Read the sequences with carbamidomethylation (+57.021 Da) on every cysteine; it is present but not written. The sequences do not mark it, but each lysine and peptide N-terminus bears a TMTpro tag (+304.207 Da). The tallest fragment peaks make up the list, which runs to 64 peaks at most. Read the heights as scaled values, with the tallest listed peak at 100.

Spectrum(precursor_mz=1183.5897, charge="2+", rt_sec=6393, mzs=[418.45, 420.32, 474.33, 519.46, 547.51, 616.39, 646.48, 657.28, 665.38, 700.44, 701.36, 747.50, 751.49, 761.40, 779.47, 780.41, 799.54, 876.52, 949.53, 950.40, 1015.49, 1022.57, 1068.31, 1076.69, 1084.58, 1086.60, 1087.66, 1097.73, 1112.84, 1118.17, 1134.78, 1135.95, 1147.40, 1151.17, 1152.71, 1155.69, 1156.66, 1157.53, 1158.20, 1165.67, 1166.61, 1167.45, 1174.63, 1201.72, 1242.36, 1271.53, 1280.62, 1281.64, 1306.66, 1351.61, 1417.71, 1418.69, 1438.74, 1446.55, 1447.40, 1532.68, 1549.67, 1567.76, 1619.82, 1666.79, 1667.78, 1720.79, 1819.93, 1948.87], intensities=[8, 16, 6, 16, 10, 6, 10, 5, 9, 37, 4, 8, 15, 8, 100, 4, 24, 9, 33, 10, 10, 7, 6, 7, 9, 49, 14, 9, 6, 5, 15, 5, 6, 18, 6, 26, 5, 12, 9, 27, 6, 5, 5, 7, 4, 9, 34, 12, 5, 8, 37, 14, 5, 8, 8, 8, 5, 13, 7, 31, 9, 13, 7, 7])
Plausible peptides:
- LEVTSDSEDASEVPEWLR (0.99)
Elemental formula: C96[13C]7H161N23[15N]2O38
Theoretical neutral mass: 2365.1610 Da
Mass error: +1.6 ppm
Order taken from the database: S7-E8, P14-E15, W16-R18
Peak assignments:
  418.45 b1
  474.33 y3
  519.46 a2
  547.51 b2
  646.48 b3
  700.44 y5
  701.36 y5+i
  747.50 b4
  799.54 y6
  949.53 b6
  950.40 b6+i
  1015.49 y8
  1086.60 y9
  1087.66 y9+i
  1165.67 b8
  1166.61 b8+i
  1174.63 precursor-H2O²⁺
  1201.72 y10
  1280.62 b9
  1281.64 b9+i
  1351.61 b10
  1417.71 y12
  1418.69 y12+i
  1438.74 b11
  1532.68 y13
  1549.67 b12-H2O
  1567.76 b12
  1619.82 y14
  1666.79 b13
  1667.78 b13+i
  1720.79 y15
  1819.93 y16
  1948.87 y17

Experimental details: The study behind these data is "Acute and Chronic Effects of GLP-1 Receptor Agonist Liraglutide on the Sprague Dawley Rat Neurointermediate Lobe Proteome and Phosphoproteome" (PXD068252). Organism(s): Rattus norvegicus. Sample conditions: material: neurointermediate lobe of pituitary; strain: Sprague Dawley; fraction: 10. Enzymatic digestion was performed using trypsin. Instrument and fragmentation method: Orbitrap Fusion Lumos, CID. Low-resolution MS/MS; allow 0.5 m/z on fragment masses.